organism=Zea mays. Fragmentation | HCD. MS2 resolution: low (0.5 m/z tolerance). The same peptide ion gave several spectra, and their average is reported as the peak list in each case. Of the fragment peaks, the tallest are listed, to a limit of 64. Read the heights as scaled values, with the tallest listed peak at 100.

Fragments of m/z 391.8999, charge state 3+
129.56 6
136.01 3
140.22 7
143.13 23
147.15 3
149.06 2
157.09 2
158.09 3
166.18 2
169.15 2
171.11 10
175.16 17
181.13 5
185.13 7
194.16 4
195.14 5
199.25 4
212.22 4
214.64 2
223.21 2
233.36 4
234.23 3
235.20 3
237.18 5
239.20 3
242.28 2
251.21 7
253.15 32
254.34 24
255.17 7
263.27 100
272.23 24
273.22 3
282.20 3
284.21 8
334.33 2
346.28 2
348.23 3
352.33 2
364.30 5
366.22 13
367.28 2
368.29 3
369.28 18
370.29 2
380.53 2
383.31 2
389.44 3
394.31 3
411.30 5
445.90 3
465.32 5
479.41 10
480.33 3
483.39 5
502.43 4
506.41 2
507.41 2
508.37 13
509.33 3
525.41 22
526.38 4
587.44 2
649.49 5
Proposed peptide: AVLLHDPRPR (99%)
Formula: C52H88N18O13 | Monoisotopic mass: 1172.6778 Da | Intensity explained: 51%
Identified fragments: {"y1": 175.16, "y2": 272.23, "y4": 525.41, "y4++": 263.27, "b2": 171.11, "b3": 284.21, "b6": 649.49, "y3-NH3": 411.30, "y4-NH3": 508.37, "a2": 143.13, "a4": 369.28, "y4-NH3 iso1": 509.33, "y4 iso1": 526.38}